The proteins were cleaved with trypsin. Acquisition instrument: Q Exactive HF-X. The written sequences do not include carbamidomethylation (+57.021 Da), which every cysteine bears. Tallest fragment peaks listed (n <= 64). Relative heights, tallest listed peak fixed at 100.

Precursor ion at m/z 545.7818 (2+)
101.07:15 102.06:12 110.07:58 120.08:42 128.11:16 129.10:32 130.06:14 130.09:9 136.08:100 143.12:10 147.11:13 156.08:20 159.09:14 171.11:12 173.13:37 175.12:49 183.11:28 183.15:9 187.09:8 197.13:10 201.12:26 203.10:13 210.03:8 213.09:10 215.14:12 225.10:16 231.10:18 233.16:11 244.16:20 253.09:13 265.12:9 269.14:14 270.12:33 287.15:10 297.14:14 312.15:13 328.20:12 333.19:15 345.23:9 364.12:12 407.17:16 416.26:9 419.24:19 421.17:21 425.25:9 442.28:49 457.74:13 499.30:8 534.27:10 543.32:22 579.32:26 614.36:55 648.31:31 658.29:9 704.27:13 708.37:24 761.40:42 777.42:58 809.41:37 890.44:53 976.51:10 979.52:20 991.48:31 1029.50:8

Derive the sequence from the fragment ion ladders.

The 2+ precursor ion, m/z 545.7818, has neutral mass 1089.549 Da.

Reading from the C-terminal end, the y series starts at water plus a proton (19.018):
y1 175.12: +156.10 = R
y3 419.24: +244.12 = perhaps F + P, or L/I + M (order unknown)
y4 534.27: +115.03 = D
y5 648.31: +114.04 = N
y6 761.40: +113.09 = L/I
y7 890.44: +129.04 = E
y8 991.48: +101.04 = T
What is left from the last y ion to MH+: 99.08 = V

What the steps support is VTELND<gap 244.12>R; they leave the rest open. Each L may be isoleucine.

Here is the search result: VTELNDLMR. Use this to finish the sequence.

Gap 244.12 -> LM (244.125)
Calculated mass 1089.549 Da; observed 1089.549 Da.

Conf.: 0.99
Peak assignments:
ion	m/z
y1	175.12
y3	419.24
y4	534.27
y5	648.31
y6	761.40
y7	890.44
y8	991.48
b2	201.12
b2-H2O	183.11
b3-H2O	312.15
a2	173.13
Imm-E	102.06